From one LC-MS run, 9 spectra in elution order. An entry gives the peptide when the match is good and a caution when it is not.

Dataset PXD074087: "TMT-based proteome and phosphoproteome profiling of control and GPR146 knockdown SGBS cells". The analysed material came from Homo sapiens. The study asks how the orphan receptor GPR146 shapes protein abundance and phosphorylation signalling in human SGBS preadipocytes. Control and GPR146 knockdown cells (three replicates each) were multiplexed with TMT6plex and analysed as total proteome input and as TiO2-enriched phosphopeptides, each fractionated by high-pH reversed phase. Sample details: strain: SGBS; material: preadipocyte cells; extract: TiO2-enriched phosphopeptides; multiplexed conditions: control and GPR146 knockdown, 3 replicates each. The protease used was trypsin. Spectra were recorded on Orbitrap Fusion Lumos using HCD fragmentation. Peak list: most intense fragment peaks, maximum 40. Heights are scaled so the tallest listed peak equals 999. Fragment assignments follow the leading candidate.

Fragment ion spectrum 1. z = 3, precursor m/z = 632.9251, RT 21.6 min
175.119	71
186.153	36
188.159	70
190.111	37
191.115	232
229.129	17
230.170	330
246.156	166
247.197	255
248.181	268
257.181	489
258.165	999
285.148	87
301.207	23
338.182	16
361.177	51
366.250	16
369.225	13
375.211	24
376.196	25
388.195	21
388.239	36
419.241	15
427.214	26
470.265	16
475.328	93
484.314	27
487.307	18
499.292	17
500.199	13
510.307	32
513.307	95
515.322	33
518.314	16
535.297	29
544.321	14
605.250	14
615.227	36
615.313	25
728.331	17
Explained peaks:
175.12 → y1
246.16 → y2
605.25 → y5
301.21 → b1
388.24 → b2
487.31 → b3
229.13 → y2-NH3
230.17 → tag ion
Potential peptides: {"(tmt)-ASVRGS(ph)S(ph)EEDEDAR": "90%"}
Molecular formula: C65[13C]4H116N21[15N]O36P2; Order not shown by the fragments: R4-E9, D10-D12

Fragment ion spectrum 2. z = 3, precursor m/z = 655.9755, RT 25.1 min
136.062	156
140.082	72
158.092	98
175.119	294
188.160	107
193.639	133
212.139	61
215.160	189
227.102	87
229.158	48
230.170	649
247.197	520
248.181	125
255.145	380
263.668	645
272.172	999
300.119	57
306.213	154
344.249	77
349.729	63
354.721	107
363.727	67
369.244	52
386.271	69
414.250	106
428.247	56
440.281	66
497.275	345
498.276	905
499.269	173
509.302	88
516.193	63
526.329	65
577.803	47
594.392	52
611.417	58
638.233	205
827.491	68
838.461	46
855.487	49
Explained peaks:
175.12 → y1
272.17 → y2
386.27 → b1
193.64 → b1++
229.16 → b2++
158.09 → y1-NH3
255.15 → y2-NH3
440.28 → b2-NH3
526.33 → b3-H3PO4
263.67 → b3-H3PO4++
363.73 → b5-H3PO4++
855.49 → b6-H3PO4
428.25 → b6-H3PO4++
577.80 → b9-H3PO4++
227.10 → int(EP)
300.12 → int(PSD)
516.19 → int(PSDTD)
230.17 → tag ion
Potential peptides: {"(tmt)-RAS(ph)ISEPSDTDPEPR": "95%"}
Molecular formula: C75[13C]4H130N22[15N]O33P; Order not shown by the fragments: S3-E13

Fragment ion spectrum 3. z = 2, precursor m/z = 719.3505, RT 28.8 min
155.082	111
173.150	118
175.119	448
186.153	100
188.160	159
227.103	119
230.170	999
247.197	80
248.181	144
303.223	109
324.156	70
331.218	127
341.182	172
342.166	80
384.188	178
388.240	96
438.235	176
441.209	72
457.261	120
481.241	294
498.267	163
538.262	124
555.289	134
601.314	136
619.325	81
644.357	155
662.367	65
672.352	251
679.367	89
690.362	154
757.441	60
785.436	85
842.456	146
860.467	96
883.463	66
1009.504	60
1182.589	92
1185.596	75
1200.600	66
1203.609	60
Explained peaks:
175.12 → y1
498.27 → y4
555.29 → y5
883.46 → y9
331.22 → b1
388.24 → b2
384.19 → y3-NH3
481.24 → y4-NH3
538.26 → y5-NH3
1009.50 → y11-H3PO4
457.26 → b3-H3PO4
601.31 → b5-H3PO4
672.35 → b6-H3PO4
785.44 → b7-H3PO4
842.46 → b8-H3PO4
303.22 → a1
155.08 → int(GP)
227.10 → int(PE)
324.16 → int(PPE)
230.17 → tag ion
Potential peptides: {"(tmt)-TGS(ph)SGALGPPER": "98%"}
Molecular formula: C54[13C]4H98N16[15N]O23P; Order not shown by the fragments: S4-L7, P9-E11

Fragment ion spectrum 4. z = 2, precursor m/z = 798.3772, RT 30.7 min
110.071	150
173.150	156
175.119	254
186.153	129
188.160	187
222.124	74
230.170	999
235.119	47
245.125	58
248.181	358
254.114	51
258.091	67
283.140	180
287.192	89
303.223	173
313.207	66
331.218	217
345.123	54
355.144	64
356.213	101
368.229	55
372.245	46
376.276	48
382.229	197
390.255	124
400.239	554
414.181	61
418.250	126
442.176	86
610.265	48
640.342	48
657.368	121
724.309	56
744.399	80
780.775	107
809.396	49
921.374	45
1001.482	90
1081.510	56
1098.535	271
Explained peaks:
175.12 → y1
657.37 → y6
744.40 → y7
1001.48 → y9
1098.54 → y10
331.22 → b1
245.13 → y2-NH3
640.34 → y6-NH3
1081.51 → y10-NH3
400.24 → b2-H3PO4
921.37 → b6-H2O
303.22 → a1
283.14 → int(PAN)
345.12 → int(PC(cam)S)
355.14 → int(PPC(cam))
442.18 → int(PPC(cam)S)
610.27 → int(PPC(cam)SPA)
230.17 → tag ion
Potential peptides: {"(tmt)-TS(ph)PPC(cam)SPANLSR": "98%"}
Molecular formula: C60[13C]4H108N18[15N]O24PS; Order not shown by the fragments: P4-C5, P7-S11

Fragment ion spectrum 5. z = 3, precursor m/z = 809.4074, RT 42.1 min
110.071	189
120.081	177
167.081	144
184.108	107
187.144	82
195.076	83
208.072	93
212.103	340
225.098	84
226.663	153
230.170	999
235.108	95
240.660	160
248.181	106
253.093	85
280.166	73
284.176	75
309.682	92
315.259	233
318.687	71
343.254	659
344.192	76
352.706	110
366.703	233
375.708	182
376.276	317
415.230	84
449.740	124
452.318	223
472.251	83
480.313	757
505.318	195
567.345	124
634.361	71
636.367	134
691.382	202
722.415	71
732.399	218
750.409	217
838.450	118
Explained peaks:
376.28 → y1
505.32 → y2
634.36 → y3
691.38 → y4
838.45 → y5
343.25 → b1
480.31 → b2
240.66 → b2++
567.35 → b3
284.18 → b3++
636.37 → b4-H3PO4
318.69 → b4-H3PO4++
750.41 → b5-H3PO4
375.71 → b5-H3PO4++
315.26 → a1
452.32 → a2
184.11 → int(NP-CO)
212.10 → int(NP)
225.10 → int(HS)
110.07 → Imm-H
120.08 → Imm-F
230.17 → tag ion
Potential peptides: {"(tmt)-LHSS(ph)NPNLSTLDFGEEK(tmt)": "98%"}
Molecular formula: C97[13C]8H167N24[15N]2O37P; Order not shown by the fragments: S4-D12

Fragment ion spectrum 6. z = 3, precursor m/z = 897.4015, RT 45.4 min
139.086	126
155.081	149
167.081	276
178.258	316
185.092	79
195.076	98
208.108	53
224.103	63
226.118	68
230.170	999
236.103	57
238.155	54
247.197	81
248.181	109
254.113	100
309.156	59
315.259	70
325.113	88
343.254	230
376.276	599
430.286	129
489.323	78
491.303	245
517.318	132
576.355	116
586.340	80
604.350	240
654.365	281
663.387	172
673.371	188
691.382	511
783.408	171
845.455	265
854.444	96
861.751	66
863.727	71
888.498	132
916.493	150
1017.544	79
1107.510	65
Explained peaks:
376.28 → y1
491.30 → y2
654.37 → y3
783.41 → y4
854.44 → y5
343.25 → b1
430.29 → b2
517.32 → b3
604.35 → b4
691.38 → b5
845.46 → b7
916.49 → b8
1017.54 → b9
586.34 → b4-H2O
673.37 → b5-H2O
315.26 → a1
489.32 → a3
576.36 → a4
663.39 → a5
888.50 → a8
155.08 → int(PG)
167.08 → int(SP-H2O)
185.09 → int(SP)
226.12 → int(PGA)
230.17 → tag ion
Potential peptides: {"(tmt)-LSSSSPGATVS(ph)PSSS(ph)DAEYDK(tmt)": "30%", "(tmt)-LSSSSPGATVS(ph)PSS(ph)SDAEYDK(tmt)": "25%", "(tmt)-LSSSSPGATVS(ph)PS(ph)SSDAEYDK(tmt)": "20%", "(tmt)-LSSSSPGATVSPS(ph)SS(ph)DAEYDK(tmt)": "5%", "anything else": "20%"}
Same sequence; the site is what is uncertain.

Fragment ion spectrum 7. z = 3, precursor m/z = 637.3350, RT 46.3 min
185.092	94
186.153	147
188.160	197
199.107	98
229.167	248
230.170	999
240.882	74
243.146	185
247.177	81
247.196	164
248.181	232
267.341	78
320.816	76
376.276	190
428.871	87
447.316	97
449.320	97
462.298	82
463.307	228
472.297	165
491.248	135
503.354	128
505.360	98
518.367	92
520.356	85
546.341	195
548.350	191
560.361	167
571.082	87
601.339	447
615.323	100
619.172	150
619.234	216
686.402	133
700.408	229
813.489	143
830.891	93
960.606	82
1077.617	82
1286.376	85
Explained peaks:
376.28 → y1
463.31 → y2
560.36 → y3
472.30 → b2
601.34 → b3
700.41 → b4
813.49 → b5
686.40 → y5-H3PO4
230.17 → tag ion
Potential peptides: {"(tmt)-IEEVLSPEGS(ph)PSK(tmt)": "90%", "(tmt)-IEEVLS(ph)PEGSPSK(tmt)": "10%"}
Same sequence; the site is what is uncertain.
Molecular formula: C75[13C]8H139N16[15N]2O30P; Order not shown by the fragments: I1-E2, S6-S10

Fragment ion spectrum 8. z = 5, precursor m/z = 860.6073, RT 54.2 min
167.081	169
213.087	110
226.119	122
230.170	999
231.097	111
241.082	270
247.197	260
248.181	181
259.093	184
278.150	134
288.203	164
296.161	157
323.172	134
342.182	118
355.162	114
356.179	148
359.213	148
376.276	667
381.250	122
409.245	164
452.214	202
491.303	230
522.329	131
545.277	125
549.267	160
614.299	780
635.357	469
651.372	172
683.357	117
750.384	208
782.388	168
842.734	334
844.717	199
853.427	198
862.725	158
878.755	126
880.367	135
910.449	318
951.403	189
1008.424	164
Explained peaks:
376.28 → y1
491.30 → y2
635.36 → y4
750.38 → y5
359.21 → b1
545.28 → b3
880.37 → b6
951.40 → b7
1008.42 → b8
614.30 → b4-H3PO4
782.39 → b6-H3PO4
853.43 → b7-H3PO4
910.45 → b8-H3PO4
213.09 → int(ET-H2O)
226.12 → int(PQ)
231.10 → int(ET)
241.08 → int(EE-H2O)
259.09 → int(EE)
278.15 → int(PPT-H2O)
296.16 → int(PPT)
323.17 → int(PPQ)
355.16 → int(PQE)
409.25 → int(PPTL)
452.21 → int(PPQE)
522.33 → int(PPTLL)
549.27 → int(PPPQE)
651.37 → int(PPTLLE)
683.36 → int(PTLLEE)
230.17 → tag ion
Potential peptides: {"(tmt)-EGES(ph)PAAGPPPQELVEEEPSAPPTLLEEETEDGSDK(tmt)": "90%"}
Molecular formula: C175[13C]8H287N40[15N]2O74P; Order not shown by the fragments: G2-E3, S4-A6, P9-E31, G33-S34

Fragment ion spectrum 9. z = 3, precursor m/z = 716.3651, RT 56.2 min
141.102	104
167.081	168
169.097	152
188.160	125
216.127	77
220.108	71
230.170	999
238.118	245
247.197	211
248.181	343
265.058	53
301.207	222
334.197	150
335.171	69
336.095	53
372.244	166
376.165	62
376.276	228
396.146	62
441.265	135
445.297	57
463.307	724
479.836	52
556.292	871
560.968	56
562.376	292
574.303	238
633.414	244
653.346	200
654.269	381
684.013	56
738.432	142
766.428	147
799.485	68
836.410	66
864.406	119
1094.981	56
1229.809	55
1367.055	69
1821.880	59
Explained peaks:
376.28 → y1
463.31 → y2
562.38 → y3
633.41 → y4
301.21 → b1
372.24 → b2
654.27 → b4
864.41 → b6
445.30 → y2-H2O
799.49 → y6-H3PO4
441.27 → b3-H3PO4
556.29 → b4-H3PO4
653.35 → b5-H3PO4
766.43 → b6-H3PO4
836.41 → a6
141.10 → int(PA-CO)
169.10 → int(PA)
265.06 → int(S(ph)P)
336.10 → int(S(ph)PA)
230.17 → tag ion
Potential peptides: {"(tmt)-AAS(ph)DPLLSSVS(ph)PAVSK(tmt)": "80%", "(tmt)-AAS(ph)DPLLS(ph)SVSPAVSK(tmt)": "10%", "(tmt)-AAS(ph)DPLLSS(ph)VSPAVSK(tmt)": "10%"}
Same sequence; the site is what is uncertain.